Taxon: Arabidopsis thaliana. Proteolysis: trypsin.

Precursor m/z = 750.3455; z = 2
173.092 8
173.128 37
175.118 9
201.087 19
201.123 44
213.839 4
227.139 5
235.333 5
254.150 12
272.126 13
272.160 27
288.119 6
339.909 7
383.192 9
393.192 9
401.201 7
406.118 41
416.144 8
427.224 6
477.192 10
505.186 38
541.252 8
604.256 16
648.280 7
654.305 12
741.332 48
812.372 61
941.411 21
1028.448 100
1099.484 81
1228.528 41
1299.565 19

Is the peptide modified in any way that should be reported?
None to report.

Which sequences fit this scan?
#1 SLAEASEASNFSMR	99%

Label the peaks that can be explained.
y1: 175.118
y3: 393.192
y5: 654.305
y6: 741.332
y7: 812.372
y8: 941.411
y9: 1028.448
y10: 1099.484
y11: 1228.528
y12: 1299.565
b2: 201.123
b3: 272.160
b4: 401.201
b3-H2O: 254.150
b4-H2O: 383.192
a2: 173.128
int(AE-CO): 173.092
int(AE): 201.087
int(AEA): 272.126
int(EAS): 288.119

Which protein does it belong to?
Probable alpha,alpha-trehalose-phosphate synthase [UDP-forming] 7 (TPS7, Q9LMI0), residues 832 to 845.